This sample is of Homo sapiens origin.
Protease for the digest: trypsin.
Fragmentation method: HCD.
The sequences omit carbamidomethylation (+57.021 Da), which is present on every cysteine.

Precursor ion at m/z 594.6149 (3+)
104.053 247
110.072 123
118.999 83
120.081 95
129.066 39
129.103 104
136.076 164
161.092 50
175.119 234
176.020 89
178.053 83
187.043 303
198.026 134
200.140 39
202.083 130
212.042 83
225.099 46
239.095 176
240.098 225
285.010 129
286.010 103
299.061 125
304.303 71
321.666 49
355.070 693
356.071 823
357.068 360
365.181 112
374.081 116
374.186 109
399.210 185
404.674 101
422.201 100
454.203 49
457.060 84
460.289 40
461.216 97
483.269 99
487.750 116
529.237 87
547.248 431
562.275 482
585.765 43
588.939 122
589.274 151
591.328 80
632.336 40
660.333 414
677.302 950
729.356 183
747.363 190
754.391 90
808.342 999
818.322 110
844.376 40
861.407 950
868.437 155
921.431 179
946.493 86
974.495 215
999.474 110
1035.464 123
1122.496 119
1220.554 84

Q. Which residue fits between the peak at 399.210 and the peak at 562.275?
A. A difference of 163.065 is observed; it matches tyrosine (Y), residue mass 163.063.

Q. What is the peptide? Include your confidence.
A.
1) RTDSSISNLMDYSHR [near certain]

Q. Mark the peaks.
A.
| m/z | ion |
|---|---|
| 104.05 | immonium M |
| 110.07 | immonium H |
| 136.08 | immonium Y |
| 175.12 | y1 |
| 202.08 | internal SN |
| 225.10 | internal SH |
| 321.67 | b6-H2O++ |
| 365.18 | b7-H2O++ |
| 374.19 | b7++ |
| 399.21 | y3 |
| 404.67 | y6++ |
| 422.20 | b8-H2O++ |
| 461.22 | y7++ |
| 487.75 | b9++ |
| 529.24 | b5-H2O |
| 547.25 | b5 |
| 562.28 | y4 |
| 588.94 | p-NH3+++ |
| 589.27 | p-NH3+++ 13C |
| 632.34 | a6 |
| 660.33 | b6 |
| 677.30 | y5 |
| 729.36 | b7-H2O |
| 747.36 | b7 |
| 808.34 | y6 |
| 844.38 | b8-NH3 |
| 861.41 | b8 |
| 921.43 | y7 |
| 946.49 | a9 |
| 974.50 | b9 |
| 1035.46 | y8 |
| 1122.50 | y9 |
| 1220.55 | b11 |

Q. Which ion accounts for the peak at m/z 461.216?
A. m/z 461.216: y7++, the last 7 residues (LMDYSHR), charge 2+.

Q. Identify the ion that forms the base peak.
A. The signal at m/z 808.342 is annotated y6: the last 6 residues (MDYSHR), charge 1+.

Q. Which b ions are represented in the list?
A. b5, b6, b7, b8, b9 and b11.

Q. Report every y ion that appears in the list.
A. y1, y3, y4, y5, y6, y7, y8 and y9.